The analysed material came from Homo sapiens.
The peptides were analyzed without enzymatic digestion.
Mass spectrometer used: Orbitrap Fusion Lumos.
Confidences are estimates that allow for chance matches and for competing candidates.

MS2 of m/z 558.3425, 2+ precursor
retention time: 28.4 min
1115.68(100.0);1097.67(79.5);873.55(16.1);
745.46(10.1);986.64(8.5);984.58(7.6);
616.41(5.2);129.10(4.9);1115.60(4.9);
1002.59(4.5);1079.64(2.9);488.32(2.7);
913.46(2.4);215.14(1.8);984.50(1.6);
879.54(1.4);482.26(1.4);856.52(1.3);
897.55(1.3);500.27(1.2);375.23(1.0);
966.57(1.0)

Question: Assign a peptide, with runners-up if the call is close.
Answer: ELKEKLRSI (very high, 99%)

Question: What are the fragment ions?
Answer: 215.14 a2, 375.23 y3, 482.26 b4-H2O, 488.32 y4, 500.27 b4, 616.41 y5, 745.46 y6, 856.52 y7-NH3, 873.55 y7, 879.54 b7-H2O, 897.55 b7, 966.57 b8-H2O, 984.58 b8, 986.64 y8, 1115.68 prec

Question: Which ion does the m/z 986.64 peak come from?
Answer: m/z 986.64 is assigned as y8, that is, the last 8 residues (LKEKLRSI), charge 1+.